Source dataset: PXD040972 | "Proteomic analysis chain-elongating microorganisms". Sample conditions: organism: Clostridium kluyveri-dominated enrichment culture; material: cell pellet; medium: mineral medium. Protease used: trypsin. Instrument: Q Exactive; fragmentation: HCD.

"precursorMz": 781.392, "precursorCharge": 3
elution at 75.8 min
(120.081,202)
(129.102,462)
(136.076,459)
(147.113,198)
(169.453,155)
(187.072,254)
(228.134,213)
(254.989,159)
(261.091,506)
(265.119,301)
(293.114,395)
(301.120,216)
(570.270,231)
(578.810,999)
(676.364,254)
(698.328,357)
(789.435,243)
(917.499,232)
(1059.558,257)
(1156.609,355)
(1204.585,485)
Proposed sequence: SHVM[Oxidation]VQSVQGENIQLGELTEK (fairly confident)
Mods: oxidation on M4 | Calculated mass: 2341.1584 Da | Matched intensity: 32% | Measured neutral mass: 2341.154 Da
Assignments:
* 129.10 = y1-H2O
* 147.11 = y1
* 570.27 = b5
* 676.36 = y6
* 698.33 = b6
* 789.44 = y7
* 917.50 = y8
* 1059.56 = y19²⁺